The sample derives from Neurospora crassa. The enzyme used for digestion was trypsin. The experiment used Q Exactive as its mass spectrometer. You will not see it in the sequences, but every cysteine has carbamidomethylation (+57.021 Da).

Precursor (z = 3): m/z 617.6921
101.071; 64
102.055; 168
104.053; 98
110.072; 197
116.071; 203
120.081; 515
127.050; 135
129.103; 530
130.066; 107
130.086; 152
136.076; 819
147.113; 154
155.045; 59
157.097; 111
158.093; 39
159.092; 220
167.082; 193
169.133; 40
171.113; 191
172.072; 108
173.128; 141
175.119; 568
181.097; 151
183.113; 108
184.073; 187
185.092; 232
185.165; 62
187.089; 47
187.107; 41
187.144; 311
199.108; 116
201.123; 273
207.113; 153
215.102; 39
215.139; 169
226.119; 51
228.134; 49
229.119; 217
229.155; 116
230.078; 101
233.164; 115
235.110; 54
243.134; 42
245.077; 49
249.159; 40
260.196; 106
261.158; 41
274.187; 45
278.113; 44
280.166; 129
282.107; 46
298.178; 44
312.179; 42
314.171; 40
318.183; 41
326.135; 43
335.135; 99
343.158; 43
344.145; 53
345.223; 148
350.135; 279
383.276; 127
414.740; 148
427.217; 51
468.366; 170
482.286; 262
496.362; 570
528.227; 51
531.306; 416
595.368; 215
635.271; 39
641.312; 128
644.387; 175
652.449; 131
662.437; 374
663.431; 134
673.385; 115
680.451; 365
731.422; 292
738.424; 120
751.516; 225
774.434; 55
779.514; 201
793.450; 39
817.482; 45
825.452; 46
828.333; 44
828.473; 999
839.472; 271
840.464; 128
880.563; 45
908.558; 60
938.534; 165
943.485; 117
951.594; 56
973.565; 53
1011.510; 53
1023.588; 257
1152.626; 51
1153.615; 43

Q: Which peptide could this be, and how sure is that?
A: {"RLLLPSVEDPSIWAVR": 0.90}

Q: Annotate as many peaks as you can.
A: 102.055 (immonium E), 158.093 (y1-NH3), 159.092 (immonium W), 175.119 (y1), 274.187 (y2), 280.166 (internal-LPS-H2O), 298.178 (internal-LPS), 326.135 (internal-VED-H2O), 344.145 (internal-VED), 345.223 (y3), 383.276 (b3), 414.740 (y7^2), 468.366 (a4), 496.362 (b4), 528.227 (internal-PSVED), 531.306 (y4), 644.387 (y5), 652.449 (a6), 662.437 (b6-H2O), 680.451 (b6), 731.422 (y6), 751.516 (a7), 779.514 (b7), 828.473 (y7), 839.472 (y15-NH3^2), 880.563 (a8), 908.558 (b8), 1023.588 (b9)

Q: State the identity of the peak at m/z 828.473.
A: m/z 828.473 is due to y7, that is, the last 7 residues (PSIWAVR), charge 1+.

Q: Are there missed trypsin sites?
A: The sequence shows 1: after R1.